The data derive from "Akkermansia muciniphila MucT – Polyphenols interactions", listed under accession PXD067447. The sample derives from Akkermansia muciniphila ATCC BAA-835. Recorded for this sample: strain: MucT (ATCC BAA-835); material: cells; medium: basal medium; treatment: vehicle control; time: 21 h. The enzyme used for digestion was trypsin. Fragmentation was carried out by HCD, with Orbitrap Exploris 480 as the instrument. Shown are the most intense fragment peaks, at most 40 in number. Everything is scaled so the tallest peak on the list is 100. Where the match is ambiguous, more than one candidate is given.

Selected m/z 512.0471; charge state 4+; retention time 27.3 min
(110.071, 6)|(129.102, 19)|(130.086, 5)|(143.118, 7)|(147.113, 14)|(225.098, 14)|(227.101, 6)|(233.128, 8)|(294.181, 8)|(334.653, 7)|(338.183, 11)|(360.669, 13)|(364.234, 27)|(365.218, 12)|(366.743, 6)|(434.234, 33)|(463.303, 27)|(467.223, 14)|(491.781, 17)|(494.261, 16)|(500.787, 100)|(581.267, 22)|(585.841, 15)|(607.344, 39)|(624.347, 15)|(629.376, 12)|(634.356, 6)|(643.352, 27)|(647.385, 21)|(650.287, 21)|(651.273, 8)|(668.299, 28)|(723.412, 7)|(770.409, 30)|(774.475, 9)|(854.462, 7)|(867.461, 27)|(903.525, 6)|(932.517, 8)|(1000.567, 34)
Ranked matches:
  ILHVPSLDGLPEEEKKLK (confidence 0.99)
Modifications: none
Molecular formula: C93H157N23O28
Monoisotopic mass: 2044.1568 Da
Error: +1.2 ppm
Matched intensity: 51%
Bond coverage: 10 of 17
Organism: Akkermansia muciniphila
Measured neutral mass: 2044.159 Da
Matched peaks: imm(H) 110.07, y1-18 129.10, y1-17 130.09, y1 147.11, int. PE 227.10, b3 364.23, b4 463.30, y8-18^2 491.78, y8^2 500.79, y10^2 585.84, b6-18 629.38, y11-18^2 634.36, y11^2 643.35, b6 647.39, y6 774.48, y7 903.53, b9 932.52, y8 1000.57
Further peaks fit a co-eluting peptide: SHLENSPYLEAFK (3+), giving b2 225.10, y2 294.18, b3 338.18, y3 365.22, b4 467.22, y4 494.26, b5 581.27, y5 607.34, b6 668.30, y6 770.41, y7 867.46